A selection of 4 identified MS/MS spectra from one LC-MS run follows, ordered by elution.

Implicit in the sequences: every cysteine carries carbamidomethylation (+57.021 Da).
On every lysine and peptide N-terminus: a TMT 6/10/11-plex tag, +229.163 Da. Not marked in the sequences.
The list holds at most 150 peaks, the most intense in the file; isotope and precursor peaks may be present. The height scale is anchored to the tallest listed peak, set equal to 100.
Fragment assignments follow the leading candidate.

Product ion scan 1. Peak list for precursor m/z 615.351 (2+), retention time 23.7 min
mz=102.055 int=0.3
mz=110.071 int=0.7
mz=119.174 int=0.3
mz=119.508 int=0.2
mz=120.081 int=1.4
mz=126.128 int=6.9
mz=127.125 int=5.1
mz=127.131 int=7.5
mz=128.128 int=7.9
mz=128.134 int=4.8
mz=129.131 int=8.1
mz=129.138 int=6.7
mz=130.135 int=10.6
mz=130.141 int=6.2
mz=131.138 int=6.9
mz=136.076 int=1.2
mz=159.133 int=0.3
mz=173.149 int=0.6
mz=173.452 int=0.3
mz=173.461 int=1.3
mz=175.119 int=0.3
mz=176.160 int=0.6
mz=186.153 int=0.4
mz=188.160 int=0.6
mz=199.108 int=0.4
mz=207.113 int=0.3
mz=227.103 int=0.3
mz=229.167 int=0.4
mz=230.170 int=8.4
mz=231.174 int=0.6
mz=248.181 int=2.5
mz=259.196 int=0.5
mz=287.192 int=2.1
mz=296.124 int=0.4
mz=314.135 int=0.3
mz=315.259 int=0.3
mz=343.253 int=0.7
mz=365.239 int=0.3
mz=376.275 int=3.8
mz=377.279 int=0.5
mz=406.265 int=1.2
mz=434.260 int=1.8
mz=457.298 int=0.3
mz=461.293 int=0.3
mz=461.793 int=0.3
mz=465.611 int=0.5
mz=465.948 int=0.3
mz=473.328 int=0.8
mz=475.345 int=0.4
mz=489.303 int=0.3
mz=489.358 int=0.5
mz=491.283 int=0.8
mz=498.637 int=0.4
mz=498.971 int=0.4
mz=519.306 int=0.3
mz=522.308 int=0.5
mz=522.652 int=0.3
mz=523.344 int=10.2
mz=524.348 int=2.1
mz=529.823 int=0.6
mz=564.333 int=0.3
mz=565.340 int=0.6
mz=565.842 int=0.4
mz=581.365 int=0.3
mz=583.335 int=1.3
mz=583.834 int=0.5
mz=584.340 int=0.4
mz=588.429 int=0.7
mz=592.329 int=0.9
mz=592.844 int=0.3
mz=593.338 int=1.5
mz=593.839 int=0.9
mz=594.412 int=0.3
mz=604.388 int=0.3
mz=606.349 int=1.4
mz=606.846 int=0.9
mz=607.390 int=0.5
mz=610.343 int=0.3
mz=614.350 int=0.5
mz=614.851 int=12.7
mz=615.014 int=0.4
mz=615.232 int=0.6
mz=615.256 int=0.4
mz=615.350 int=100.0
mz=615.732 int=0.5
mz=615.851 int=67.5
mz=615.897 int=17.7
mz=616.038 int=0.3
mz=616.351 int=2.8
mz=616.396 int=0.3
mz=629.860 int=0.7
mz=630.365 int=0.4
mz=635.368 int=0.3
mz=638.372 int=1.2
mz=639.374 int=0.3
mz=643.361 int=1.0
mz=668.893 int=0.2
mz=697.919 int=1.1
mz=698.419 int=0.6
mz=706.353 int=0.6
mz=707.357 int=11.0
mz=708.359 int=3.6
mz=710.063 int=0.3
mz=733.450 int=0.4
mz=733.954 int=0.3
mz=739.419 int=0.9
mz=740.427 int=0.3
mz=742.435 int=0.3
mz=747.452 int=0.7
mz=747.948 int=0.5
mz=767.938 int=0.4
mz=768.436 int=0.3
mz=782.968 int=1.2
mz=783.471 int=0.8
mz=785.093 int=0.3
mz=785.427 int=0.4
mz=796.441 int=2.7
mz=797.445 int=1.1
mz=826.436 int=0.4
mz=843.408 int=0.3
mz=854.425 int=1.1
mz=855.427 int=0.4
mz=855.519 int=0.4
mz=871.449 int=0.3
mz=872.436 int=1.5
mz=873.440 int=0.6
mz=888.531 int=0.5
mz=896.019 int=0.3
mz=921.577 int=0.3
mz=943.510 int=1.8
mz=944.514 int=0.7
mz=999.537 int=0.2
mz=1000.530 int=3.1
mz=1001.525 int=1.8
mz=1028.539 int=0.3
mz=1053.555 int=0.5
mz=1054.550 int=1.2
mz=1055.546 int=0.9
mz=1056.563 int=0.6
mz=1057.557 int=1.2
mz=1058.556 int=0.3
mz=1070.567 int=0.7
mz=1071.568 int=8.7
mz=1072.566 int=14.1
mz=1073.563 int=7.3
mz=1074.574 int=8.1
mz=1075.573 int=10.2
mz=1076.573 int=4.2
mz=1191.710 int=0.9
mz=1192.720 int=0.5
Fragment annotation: [(120.081, "imm(F)"), (126.128, "reporter ion"), (127.125, "reporter ion"), (127.131, "reporter ion"), (128.128, "reporter ion"), (128.134, "reporter ion"), (129.131, "reporter ion"), (129.138, "reporter ion"), (130.135, "reporter ion"), (130.141, "reporter ion"), (131.138, "reporter ion"), (230.170, "intact tag"), (231.174, "intact tag iso1"), (259.196, "a1"), (287.192, "b1"), (376.275, "y1"), (377.279, "y1 iso1"), (406.265, "a2"), (434.260, "b2"), (491.283, "b3"), (523.344, "y2"), (524.348, "y2 iso1"), (564.333, "a4"), (592.329, "b4"), (606.349, "p-H2O²⁺"), (606.846, "p-H2O²⁺ iso1"), (615.350, "p²⁺"), (615.851, "p²⁺ iso1"), (616.351, "p²⁺ iso2"), (638.372, "y3"), (639.374, "y3 iso1"), (707.357, "b5"), (708.359, "b5 iso1"), (739.419, "y4"), (740.427, "y4 iso1"), (796.441, "y5"), (797.445, "y5 iso1"), (826.436, "a6"), (854.425, "b6"), (855.427, "b6 iso1"), (943.510, "y6"), (944.514, "y6 iso1")]
Proposed peptide: GFGTDFK (very high, 99%)
Probably mixed in: LNADVLK, charge 2, m/z 615.89; its peaks: b2 457.298, y2 489.358, y3 588.429, b4 643.361, b5 742.435, b6 855.519, y6 888.531

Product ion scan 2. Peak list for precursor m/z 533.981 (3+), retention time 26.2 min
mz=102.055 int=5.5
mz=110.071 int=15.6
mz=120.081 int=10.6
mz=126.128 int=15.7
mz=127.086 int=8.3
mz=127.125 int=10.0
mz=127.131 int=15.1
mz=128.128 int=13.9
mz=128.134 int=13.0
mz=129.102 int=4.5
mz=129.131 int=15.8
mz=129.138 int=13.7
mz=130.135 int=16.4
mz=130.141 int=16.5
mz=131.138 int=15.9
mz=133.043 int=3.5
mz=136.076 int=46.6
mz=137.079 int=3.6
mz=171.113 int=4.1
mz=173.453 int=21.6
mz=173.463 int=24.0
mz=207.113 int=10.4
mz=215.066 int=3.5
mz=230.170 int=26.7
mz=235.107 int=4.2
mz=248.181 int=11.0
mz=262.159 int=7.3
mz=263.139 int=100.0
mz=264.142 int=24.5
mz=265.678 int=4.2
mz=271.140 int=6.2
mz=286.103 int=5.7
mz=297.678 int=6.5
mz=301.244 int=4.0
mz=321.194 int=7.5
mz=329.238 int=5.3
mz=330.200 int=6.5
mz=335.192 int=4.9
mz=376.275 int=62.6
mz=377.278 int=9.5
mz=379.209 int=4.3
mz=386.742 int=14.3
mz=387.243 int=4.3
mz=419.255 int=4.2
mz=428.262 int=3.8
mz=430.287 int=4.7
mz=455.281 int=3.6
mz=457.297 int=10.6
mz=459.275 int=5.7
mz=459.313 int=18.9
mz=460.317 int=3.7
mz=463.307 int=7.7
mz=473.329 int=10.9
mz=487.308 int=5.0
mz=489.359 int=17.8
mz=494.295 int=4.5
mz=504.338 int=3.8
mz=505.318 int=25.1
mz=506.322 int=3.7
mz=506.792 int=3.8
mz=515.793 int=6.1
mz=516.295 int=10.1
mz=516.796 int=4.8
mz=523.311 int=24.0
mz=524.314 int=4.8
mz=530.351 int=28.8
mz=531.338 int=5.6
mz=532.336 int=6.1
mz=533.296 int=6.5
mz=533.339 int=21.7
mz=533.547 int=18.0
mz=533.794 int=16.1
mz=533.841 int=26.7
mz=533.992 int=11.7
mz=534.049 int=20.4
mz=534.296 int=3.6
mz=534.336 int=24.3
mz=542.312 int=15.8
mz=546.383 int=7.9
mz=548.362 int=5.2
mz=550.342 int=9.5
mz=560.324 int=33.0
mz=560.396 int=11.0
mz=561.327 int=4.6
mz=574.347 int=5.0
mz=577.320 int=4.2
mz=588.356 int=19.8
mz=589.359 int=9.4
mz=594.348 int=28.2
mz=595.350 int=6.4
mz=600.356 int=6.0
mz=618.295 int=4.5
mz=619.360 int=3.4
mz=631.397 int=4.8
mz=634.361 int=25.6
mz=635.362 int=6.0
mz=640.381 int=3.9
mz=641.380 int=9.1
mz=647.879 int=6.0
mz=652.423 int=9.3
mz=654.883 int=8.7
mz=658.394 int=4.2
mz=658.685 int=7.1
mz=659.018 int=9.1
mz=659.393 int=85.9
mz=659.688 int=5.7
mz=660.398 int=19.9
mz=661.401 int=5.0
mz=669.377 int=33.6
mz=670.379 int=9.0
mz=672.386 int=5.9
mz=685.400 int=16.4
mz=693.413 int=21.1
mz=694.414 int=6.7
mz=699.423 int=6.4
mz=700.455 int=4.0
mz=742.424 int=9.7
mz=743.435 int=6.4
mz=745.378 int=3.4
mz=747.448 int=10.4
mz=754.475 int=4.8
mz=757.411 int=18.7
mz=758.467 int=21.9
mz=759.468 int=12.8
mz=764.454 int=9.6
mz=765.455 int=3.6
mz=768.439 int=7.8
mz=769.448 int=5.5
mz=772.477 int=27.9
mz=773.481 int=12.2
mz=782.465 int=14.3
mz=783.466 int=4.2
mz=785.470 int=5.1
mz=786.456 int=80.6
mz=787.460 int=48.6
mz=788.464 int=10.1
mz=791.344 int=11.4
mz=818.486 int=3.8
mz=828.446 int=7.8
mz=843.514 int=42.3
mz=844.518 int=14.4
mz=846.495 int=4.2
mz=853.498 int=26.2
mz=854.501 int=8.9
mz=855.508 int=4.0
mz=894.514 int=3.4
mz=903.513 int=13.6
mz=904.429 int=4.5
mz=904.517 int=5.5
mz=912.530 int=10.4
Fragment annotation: [(126.128, "reporter ion"), (127.125, "reporter ion"), (127.131, "reporter ion"), (128.128, "reporter ion"), (128.134, "reporter ion"), (129.131, "reporter ion"), (129.138, "reporter ion"), (130.135, "reporter ion"), (130.141, "reporter ion"), (131.138, "reporter ion"), (136.076, "imm(Y)"), (137.079, "imm(Y) iso1"), (230.170, "intact tag"), (262.159, "y2²⁺"), (265.678, "y3-CH4SO²⁺"), (297.678, "y3²⁺"), (376.275, "y1"), (377.278, "y1 iso1"), (379.209, "y4²⁺"), (459.275, "b3"), (459.313, "y2-CH4SO"), (460.317, "y2-CH4SO iso1"), (523.311, "y2"), (524.314, "y2 iso1"), (530.351, "y3-CH4SO"), (542.312, "b4-H2O"), (560.324, "b4"), (561.327, "b4 iso1"), (577.320, "y3-NH3"), (594.348, "y3"), (595.350, "y3 iso1"), (631.397, "a5"), (641.380, "b5-H2O"), (659.393, "b5"), (660.398, "b5 iso1"), (661.401, "b5 iso2"), (693.413, "y4-CH4SO"), (694.414, "y4-CH4SO iso1"), (757.411, "y4"), (764.454, "y5-CH4SO"), (765.455, "y5-CH4SO iso1"), (772.477, "b6"), (773.481, "b6 iso1"), (828.446, "y5"), (843.514, "b7"), (844.518, "b7 iso1")]
Proposed peptide: SAATVLAYAM(+15.99)K (high, 90%)

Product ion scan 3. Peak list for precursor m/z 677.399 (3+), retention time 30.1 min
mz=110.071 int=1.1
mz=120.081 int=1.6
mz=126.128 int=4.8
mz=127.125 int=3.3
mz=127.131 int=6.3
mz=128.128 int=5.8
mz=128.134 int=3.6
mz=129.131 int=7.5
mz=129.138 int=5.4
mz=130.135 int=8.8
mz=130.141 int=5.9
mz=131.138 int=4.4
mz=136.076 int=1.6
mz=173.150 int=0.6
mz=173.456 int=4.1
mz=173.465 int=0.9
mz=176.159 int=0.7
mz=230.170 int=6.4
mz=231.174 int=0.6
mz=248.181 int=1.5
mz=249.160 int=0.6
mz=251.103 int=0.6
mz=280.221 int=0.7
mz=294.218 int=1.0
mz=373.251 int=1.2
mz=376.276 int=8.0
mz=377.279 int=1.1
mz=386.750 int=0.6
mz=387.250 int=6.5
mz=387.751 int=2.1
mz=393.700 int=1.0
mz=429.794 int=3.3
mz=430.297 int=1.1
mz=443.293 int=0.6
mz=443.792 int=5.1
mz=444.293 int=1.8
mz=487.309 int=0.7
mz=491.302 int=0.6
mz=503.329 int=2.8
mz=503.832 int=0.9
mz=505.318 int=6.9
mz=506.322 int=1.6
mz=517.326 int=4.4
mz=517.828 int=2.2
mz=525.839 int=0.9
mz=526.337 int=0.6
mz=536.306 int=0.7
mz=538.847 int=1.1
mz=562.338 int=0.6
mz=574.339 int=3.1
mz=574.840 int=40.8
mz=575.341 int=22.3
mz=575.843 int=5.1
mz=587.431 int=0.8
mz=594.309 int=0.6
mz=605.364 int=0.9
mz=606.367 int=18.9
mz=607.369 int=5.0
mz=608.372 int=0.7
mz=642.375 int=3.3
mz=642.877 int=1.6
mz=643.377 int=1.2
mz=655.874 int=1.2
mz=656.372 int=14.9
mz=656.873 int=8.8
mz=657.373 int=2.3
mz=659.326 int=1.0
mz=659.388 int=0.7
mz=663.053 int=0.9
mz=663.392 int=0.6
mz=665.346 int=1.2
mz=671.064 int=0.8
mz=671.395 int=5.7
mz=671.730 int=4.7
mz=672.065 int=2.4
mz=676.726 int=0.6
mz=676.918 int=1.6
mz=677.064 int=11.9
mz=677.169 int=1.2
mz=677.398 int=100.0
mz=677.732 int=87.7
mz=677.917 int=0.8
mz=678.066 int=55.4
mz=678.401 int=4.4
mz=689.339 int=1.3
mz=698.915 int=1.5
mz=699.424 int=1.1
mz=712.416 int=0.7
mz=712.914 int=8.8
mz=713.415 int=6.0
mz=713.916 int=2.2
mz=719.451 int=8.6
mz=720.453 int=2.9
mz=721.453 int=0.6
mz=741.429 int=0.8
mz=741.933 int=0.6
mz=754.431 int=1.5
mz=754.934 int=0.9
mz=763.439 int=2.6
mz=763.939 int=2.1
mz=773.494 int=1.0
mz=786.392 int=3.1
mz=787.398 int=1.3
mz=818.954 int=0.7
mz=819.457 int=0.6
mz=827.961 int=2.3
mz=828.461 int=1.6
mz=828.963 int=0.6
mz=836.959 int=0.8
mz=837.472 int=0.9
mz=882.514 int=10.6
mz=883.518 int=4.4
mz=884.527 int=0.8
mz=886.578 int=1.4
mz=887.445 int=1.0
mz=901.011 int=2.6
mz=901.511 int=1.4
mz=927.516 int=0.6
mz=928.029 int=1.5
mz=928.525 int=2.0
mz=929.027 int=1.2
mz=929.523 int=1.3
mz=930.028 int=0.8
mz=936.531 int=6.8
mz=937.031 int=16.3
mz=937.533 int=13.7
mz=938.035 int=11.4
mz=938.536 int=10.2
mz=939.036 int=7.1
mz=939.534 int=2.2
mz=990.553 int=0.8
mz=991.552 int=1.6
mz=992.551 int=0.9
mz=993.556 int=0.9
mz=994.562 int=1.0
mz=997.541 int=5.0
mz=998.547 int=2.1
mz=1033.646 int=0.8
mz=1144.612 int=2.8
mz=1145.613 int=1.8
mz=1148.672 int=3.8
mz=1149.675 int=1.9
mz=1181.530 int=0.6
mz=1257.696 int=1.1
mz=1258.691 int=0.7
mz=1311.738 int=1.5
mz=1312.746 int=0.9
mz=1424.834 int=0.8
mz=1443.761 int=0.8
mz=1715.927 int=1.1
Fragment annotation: [(120.081, "imm(F)"), (126.128, "reporter ion"), (127.125, "reporter ion"), (127.131, "reporter ion"), (128.128, "reporter ion"), (128.134, "reporter ion"), (129.131, "reporter ion"), (129.138, "reporter ion"), (130.135, "reporter ion"), (130.141, "reporter ion"), (131.138, "reporter ion"), (136.076, "imm(Y)"), (230.170, "intact tag"), (231.174, "intact tag iso1"), (294.218, "b1²⁺"), (376.276, "y1"), (377.279, "y1 iso1"), (387.250, "b3²⁺"), (387.751, "b3²⁺ iso1"), (443.792, "b4²⁺"), (444.293, "b4²⁺ iso1"), (487.309, "y2-H2O"), (505.318, "y2"), (506.322, "y2 iso1"), (517.326, "b5²⁺"), (517.828, "b5²⁺ iso1"), (574.840, "b6²⁺"), (575.341, "b6²⁺ iso1"), (575.843, "b6²⁺ iso2"), (587.431, "b1"), (606.367, "y3"), (607.369, "y3 iso1"), (608.372, "y3 iso2"), (656.372, "b7²⁺"), (656.873, "b7²⁺ iso1"), (657.373, "b7²⁺ iso2"), (671.395, "p-H2O³⁺"), (671.730, "p-H2O³⁺ iso1"), (672.065, "p-H2O³⁺ iso2"), (677.398, "p³⁺"), (677.732, "p³⁺ iso1"), (678.066, "p³⁺ iso2"), (678.401, "p³⁺ iso3"), (712.914, "b8²⁺"), (713.415, "b8²⁺ iso1"), (713.916, "b8²⁺ iso2"), (719.451, "y4"), (720.453, "y4 iso1"), (721.453, "y4 iso2"), (754.431, "b9-H2O²⁺"), (754.934, "b9-H2O²⁺ iso1"), (763.439, "b9²⁺"), (763.939, "b9²⁺ iso1"), (773.494, "b3"), (818.954, "b10-H2O²⁺"), (819.457, "b10-H2O²⁺ iso1"), (827.961, "b10²⁺"), (828.461, "b10²⁺ iso1"), (828.963, "b10²⁺ iso2"), (882.514, "y5"), (883.518, "y5 iso1"), (884.527, "y5 iso2"), (886.578, "b4"), (997.541, "y6"), (998.547, "y6 iso1"), (1033.646, "b5"), (1144.612, "y7"), (1145.613, "y7 iso1"), (1148.672, "b6"), (1149.675, "b6 iso1"), (1257.696, "y8"), (1258.691, "y8 iso1"), (1311.738, "b7"), (1312.746, "b7 iso1"), (1443.761, "y10")]
Proposed peptide: KGELFDYLTEK (very high, 99%)
Probably mixed in: YNSATEGNDIALVEITPPISCGR, charge 4, m/z 677.35; its peaks: b3 594.309, b4 665.346, y6 689.339, y7 786.392, y8 887.445, b9 1181.530

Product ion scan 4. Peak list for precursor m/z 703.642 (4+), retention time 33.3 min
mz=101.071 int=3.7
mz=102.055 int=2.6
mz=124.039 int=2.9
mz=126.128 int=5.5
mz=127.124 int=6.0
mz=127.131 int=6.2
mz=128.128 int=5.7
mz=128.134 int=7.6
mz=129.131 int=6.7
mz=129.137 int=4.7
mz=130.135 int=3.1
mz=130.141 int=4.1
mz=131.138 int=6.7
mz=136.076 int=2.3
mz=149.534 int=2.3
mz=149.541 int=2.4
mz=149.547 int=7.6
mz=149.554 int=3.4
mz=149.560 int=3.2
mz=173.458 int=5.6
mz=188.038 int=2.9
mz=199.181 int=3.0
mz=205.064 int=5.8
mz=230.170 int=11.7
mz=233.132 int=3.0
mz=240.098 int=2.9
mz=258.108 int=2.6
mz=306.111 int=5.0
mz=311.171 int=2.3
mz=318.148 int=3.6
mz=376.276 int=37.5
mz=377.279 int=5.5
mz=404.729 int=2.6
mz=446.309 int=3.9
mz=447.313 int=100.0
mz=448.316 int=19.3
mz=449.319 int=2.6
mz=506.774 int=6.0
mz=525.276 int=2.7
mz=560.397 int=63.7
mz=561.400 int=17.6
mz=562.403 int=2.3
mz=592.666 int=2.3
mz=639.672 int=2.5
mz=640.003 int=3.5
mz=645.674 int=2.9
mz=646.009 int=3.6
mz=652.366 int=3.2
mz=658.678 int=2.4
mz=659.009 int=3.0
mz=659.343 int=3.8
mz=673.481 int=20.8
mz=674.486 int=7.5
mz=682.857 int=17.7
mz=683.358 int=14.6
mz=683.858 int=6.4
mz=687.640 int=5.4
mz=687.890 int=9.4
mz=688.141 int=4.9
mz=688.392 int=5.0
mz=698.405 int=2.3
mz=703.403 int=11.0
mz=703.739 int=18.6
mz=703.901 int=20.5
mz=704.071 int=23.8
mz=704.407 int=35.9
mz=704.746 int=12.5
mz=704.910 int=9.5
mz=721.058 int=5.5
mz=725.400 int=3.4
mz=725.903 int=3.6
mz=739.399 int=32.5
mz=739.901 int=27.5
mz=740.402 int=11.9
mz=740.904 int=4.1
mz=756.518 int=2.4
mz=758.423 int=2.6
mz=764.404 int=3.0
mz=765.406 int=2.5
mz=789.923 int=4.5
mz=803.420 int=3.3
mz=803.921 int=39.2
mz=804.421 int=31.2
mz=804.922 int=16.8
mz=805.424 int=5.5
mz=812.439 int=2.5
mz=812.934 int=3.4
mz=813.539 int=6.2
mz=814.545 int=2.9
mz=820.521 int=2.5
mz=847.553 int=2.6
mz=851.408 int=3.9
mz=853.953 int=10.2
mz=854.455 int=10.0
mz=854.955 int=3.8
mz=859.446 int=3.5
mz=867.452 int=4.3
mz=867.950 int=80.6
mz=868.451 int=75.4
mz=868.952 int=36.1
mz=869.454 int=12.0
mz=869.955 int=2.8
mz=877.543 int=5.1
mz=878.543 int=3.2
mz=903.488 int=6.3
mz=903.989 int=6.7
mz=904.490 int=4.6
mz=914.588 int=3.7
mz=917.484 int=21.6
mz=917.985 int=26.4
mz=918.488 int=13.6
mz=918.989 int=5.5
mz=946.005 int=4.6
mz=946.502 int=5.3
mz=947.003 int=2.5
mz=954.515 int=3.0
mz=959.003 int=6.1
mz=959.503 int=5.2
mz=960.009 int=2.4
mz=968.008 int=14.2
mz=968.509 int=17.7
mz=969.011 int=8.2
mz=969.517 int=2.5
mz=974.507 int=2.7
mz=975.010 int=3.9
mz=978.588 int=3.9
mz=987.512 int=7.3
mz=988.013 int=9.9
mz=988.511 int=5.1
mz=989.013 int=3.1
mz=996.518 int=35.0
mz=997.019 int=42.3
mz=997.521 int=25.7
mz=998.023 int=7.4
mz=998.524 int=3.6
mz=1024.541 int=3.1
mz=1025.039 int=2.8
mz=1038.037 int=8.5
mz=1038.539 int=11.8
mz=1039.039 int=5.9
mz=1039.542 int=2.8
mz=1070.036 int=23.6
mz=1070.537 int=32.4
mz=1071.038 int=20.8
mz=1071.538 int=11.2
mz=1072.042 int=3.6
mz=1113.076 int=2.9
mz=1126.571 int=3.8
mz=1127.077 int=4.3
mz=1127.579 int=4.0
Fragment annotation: [(101.071, "imm(Q)"), (102.055, "imm(E)"), (126.128, "reporter ion"), (127.124, "reporter ion"), (127.131, "reporter ion"), (128.128, "reporter ion"), (128.134, "reporter ion"), (129.131, "reporter ion"), (129.137, "reporter ion"), (130.135, "reporter ion"), (130.141, "reporter ion"), (131.138, "reporter ion"), (136.076, "imm(Y)"), (205.064, "int GM(+15.99)"), (230.170, "intact tag"), (240.098, "int EQ-H2O"), (258.108, "int EQ"), (306.111, "int TGM(+15.99)"), (318.148, "int GM(+15.99)L"), (376.276, "y1"), (377.279, "y1 iso1"), (447.313, "y2"), (448.316, "y2 iso1"), (449.319, "y2 iso2"), (525.276, "b6²⁺"), (560.397, "y3"), (561.400, "y3 iso1"), (562.403, "y3 iso2"), (673.481, "y4"), (674.486, "y4 iso1"), (682.857, "b9²⁺"), (683.358, "b9²⁺ iso1"), (683.858, "b9²⁺ iso2"), (687.640, "p-CH4SO⁴⁺"), (687.890, "p-CH4SO⁴⁺ iso1"), (688.141, "p-CH4SO⁴⁺ iso2"), (688.392, "p-CH4SO⁴⁺ iso3"), (739.399, "b10²⁺"), (739.901, "b10²⁺ iso1"), (740.402, "b10²⁺ iso2"), (740.904, "b10²⁺ iso3"), (756.518, "y5-CH4SO"), (764.404, "b4"), (765.406, "b4 iso1"), (803.921, "b11²⁺"), (804.421, "b11²⁺ iso1"), (804.922, "b11²⁺ iso2"), (805.424, "b11²⁺ iso3"), (813.539, "y6-CH4SO"), (814.545, "y6-CH4SO iso1"), (820.521, "y5"), (867.950, "b12²⁺"), (868.451, "b12²⁺ iso1"), (868.952, "b12²⁺ iso2"), (869.454, "b12²⁺ iso3"), (877.543, "y6"), (878.543, "y6 iso1"), (914.588, "y7-CH4SO"), (917.484, "b13²⁺"), (917.985, "b13²⁺ iso1"), (918.488, "b13²⁺ iso2"), (918.989, "b13²⁺ iso3"), (959.003, "b14-H2O²⁺"), (959.503, "b14-H2O²⁺ iso1"), (960.009, "b14-H2O²⁺ iso2"), (968.008, "b14²⁺"), (968.509, "b14²⁺ iso1"), (969.011, "b14²⁺ iso2"), (969.517, "b14²⁺ iso3"), (978.588, "y7"), (987.512, "b15-H2O²⁺"), (988.013, "b15-NH3²⁺"), (988.511, "b15-NH3²⁺ iso1"), (989.013, "b15-NH3²⁺ iso2"), (996.518, "b15²⁺"), (997.019, "b15²⁺ iso1"), (997.521, "b15²⁺ iso2"), (998.023, "b15²⁺ iso3"), (1070.036, "b16²⁺"), (1070.537, "b16²⁺ iso1"), (1071.038, "b16²⁺ iso2"), (1071.538, "b16²⁺ iso3"), (1126.571, "b17²⁺"), (1127.077, "b17²⁺ iso1"), (1127.579, "b17²⁺ iso2")]
Proposed peptide: YLEEERPFAIEQVTGM(+15.99)LLAK (very high, 99%)

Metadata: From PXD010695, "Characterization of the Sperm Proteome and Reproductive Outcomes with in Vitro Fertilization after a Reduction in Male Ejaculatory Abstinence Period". Biological source: Homo sapiens. The sample: material: sperm from semen; clinical group: normal. The enzyme used for digestion was trypsin. These are HCD spectra acquired on Orbitrap Fusion.